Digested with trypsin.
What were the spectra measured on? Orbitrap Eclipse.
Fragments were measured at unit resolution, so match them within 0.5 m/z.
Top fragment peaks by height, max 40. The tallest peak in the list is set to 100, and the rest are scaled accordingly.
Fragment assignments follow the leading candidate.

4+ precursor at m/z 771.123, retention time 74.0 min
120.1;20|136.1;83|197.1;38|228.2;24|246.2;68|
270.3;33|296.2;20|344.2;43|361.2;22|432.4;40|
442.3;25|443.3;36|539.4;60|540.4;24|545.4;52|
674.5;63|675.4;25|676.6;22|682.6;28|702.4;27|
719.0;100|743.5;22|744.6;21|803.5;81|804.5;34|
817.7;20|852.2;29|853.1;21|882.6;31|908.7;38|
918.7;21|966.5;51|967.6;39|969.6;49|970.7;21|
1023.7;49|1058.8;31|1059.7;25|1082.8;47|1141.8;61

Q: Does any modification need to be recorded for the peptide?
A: Yes. Reportable: oxidation on M7.

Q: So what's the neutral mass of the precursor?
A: The m/z less the proton mass (1.00728), all multiplied by 4, is 3080.463 Da.

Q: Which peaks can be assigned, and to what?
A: [(136.1, "imm. Y"), (228.2, "b2+"), (246.2, "y2+"), (361.2, "y3+"), (432.4, "y4+"), (545.4, "y5+"), (674.5, "y6+"), (675.4, "y6+ M+1"), (682.6, "b17+++"), (743.5, "b6+"), (803.5, "y7+"), (804.5, "y7+ M+1"), (817.7, "y21-H2O+++ or y21-NH3+++"), (852.2, "b14++"), (908.7, "b15++"), (966.5, "y8+"), (967.6, "y8+ M+1"), (1058.8, "b18++")]

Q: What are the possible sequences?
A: VQEEKEM[Oxidation]KELLNSQLNDAYEELADAR
Est. probability: 99%
Other contenders: nothing close

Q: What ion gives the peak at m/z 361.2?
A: m/z 361.2, ion y3+, the last 3 residues (DAR), charge 1+.

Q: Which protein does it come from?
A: Uncharacterized protein (TGME49_222350, S8GJP0), residues 85 to 110.

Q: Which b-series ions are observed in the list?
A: b2, b6, b14, b15, b17 and b18.

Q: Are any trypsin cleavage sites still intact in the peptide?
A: Cleavage was missed after K5 and K8, for a total of 2.